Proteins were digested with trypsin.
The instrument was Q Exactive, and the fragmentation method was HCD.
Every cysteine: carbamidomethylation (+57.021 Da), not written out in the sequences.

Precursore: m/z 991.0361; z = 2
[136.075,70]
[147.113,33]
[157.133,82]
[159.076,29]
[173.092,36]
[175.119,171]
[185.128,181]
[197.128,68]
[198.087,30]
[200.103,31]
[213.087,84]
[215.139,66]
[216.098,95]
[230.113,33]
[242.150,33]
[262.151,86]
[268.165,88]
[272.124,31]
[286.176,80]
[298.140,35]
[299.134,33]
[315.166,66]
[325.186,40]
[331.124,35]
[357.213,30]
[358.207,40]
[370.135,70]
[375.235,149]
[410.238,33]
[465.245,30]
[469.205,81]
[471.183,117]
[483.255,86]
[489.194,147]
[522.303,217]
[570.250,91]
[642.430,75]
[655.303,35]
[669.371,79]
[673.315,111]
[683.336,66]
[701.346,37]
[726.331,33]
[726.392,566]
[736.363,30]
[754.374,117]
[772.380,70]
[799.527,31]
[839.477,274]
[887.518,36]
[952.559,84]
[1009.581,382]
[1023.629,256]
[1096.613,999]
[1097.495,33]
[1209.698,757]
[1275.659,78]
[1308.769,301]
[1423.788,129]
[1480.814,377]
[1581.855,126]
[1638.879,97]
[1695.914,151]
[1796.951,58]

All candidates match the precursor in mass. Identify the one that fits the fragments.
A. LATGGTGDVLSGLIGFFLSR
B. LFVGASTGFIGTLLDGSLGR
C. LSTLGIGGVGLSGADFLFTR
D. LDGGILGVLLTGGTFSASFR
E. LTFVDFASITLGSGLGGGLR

Option A. b and y ions matched to peaks: 22 for A, 1 for B, 1 for C, 2 for D and 2 for E.

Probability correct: 90%
Explained peaks:
175.119: y1
262.151: y2
375.235: y3
522.303: y4
669.371: y5
726.392: y6
839.477: y7
952.559: y8
1009.581: y9
1096.613: y10
1209.698: y11
1308.769: y12
1423.788: y13
1480.814: y14
1581.855: y15
1638.879: y16
1695.914: y17
1796.951: y18
185.128: b2
286.176: b3
673.315: b8
772.380: b9
358.207: y3-NH3
268.165: b3-H2O
325.186: b4-H2O
483.255: b6-H2O
655.303: b8-H2O
754.374: b9-H2O
157.133: a2
159.076: internal TG
173.092: internal AT
198.087: internal TGG-H2O
216.098: internal TGG
230.113: internal ATG
272.124: internal GDV
331.124: internal GTGD
357.213: internal VLSG
465.245: internal IGFF